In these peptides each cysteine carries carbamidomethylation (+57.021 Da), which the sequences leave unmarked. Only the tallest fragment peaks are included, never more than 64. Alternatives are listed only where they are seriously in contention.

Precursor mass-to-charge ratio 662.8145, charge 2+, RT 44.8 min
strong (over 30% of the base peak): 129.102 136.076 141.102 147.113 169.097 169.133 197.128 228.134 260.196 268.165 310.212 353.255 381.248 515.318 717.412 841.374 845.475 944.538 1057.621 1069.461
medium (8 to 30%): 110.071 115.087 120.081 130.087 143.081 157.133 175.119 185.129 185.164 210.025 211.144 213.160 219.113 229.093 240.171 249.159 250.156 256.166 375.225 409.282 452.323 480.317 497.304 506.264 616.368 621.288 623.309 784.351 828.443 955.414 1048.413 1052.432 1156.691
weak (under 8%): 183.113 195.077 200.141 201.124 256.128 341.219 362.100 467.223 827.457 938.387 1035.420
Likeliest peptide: AAINNGYDMDIK
Probability: 0.99
Precursor error: +1.2 ppm
Intensity explained: 33%
Observed mass: 1323.614 Da
Order not shown by the fragments: none
Peak annotations: 260.196 y(2), 136.076 imm(Y), 147.113 y(1), 129.102 y(1)-H2O, 841.374 y(7), 1069.461 y(9), 115.087 a(2), 955.414 y(8), 621.288 y(5), 130.087 y(1)-NH3, 143.081 b(2), 506.264 y(4), 1052.432 y(9)-NH3, 375.225 y(3), 784.351 y(6), 256.166 b(3), 1048.413 b(10)-NH3, 938.387 y(8)-NH3, 467.223 b(5)-NH3, 362.100 internal DMD
Likely co-fragmented peptide: APVIVQTTPGTLK (2+), giving 169.097 b(2), 268.165 b(3), 381.248 b(4), 480.317 b(5), 515.318 y(5), 616.368 y(6), 717.412 y(7), 845.475 y(8), 944.538 y(9), 1057.621 y(10), 1156.691 y(11)

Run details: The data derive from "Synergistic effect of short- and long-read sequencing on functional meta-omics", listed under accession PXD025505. Sample details: organism: human gut metagenome; material: feces; clinical group: healthy; extract: protein fraction from sequential DNA/RNA/protein extraction, in-gel tryptic digest. The digestion used trypsin. Measured on Q Exactive HF.